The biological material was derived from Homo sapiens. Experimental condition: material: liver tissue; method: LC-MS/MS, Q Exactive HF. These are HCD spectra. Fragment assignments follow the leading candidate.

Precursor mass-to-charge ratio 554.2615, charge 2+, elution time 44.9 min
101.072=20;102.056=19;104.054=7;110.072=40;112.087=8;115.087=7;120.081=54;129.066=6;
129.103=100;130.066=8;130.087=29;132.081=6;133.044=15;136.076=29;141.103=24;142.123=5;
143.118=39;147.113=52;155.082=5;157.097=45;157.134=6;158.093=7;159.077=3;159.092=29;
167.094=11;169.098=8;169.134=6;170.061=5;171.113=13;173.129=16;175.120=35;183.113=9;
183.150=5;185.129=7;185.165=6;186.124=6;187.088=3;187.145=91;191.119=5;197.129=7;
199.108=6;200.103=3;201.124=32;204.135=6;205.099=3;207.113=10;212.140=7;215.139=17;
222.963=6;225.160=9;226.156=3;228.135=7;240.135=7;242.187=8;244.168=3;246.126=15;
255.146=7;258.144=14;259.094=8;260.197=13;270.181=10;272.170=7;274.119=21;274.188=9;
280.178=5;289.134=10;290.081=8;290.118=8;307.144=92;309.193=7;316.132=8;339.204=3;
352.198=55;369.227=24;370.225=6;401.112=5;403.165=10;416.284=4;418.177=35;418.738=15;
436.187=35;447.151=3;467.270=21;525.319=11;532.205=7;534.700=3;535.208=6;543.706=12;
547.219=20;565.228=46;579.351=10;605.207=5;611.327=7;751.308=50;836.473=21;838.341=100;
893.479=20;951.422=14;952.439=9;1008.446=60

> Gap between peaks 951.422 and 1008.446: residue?
Peak-to-peak difference 57.024; matches glycine (G), residue mass 57.021.

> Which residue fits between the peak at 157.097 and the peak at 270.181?
Here the gap is 113.084, a match for leucine or isoleucine (L/I) with its residue mass of 113.084.

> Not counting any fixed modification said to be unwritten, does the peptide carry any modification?
Yes. Mods: carbamidomethylation on C8.

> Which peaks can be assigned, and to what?
147.113 (y1 +K), 307.144 (y2 +C[Carbamidomethyl]), 436.187 (y3 +E), 565.228 (y4 +E), 751.308 (y5 +W), 838.341 (y6 +S), 951.422 (y7 +L), 1008.446 (y8 +G), 157.097 (b2 +VG), 270.181 (b3 +L), 130.087 (y1-NH3), 289.134 (y2-H2O), 290.118 (y2-NH3), 418.177 (y3-H2O), 547.219 (y4-H2O), 339.204 (b4-H2O), 129.103 (a2), 242.187 (a3), 143.118 (internal GL-CO), 171.113 (internal GL), 173.129 (internal LS-CO), 183.113 (internal LS-H2O), 201.124 (internal LS), 240.135 (internal GLS-H2O), 246.126 (internal SW-CO), 258.144 (internal GLS), 259.094 (internal EE), 274.119 (internal SW), 290.081 (internal EC[Carbamidomethyl]), 316.132 (internal WE), 532.205 (internal SWEE), 605.207 (internal WEEC[Carbamidomethyl]), 102.056 (E immonium), 133.044 (C(cam) immonium), 159.092 (W immonium)

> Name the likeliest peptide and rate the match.
VGLSWEEC[Carbamidomethyl]K, 0.99

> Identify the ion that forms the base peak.
The signal at m/z 838.341 is annotated y6: the last 6 residues (SWEECK), charge 1+.